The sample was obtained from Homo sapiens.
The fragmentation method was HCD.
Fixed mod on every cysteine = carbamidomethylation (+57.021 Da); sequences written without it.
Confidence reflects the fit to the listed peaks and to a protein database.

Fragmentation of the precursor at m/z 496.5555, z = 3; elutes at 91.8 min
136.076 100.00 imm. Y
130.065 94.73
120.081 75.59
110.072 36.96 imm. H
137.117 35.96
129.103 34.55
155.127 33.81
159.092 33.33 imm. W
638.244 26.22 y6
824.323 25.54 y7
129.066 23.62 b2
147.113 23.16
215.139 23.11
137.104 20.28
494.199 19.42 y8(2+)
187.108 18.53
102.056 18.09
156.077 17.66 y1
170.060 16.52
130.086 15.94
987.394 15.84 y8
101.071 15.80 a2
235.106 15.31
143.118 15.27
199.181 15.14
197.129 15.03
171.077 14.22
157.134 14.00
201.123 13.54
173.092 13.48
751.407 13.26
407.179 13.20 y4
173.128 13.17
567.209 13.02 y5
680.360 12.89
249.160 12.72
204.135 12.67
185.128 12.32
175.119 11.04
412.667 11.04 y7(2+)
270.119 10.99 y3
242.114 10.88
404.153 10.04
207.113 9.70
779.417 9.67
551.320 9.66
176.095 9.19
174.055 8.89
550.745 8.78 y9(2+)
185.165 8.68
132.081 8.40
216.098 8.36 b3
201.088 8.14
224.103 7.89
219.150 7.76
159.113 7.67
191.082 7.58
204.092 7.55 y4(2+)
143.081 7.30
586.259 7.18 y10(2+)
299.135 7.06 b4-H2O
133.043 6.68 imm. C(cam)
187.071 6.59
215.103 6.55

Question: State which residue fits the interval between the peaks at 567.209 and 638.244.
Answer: The gap equals 71.035 and corresponds to alanine (A), which has a residue mass of 71.037.

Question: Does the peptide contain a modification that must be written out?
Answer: No modification to report.

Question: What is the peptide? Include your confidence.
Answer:
- AGSTALYWACHGGH, probability 99%

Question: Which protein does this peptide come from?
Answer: Osteoclast-stimulating factor 1 (OSTF1, Q92882), residues 105 to 118.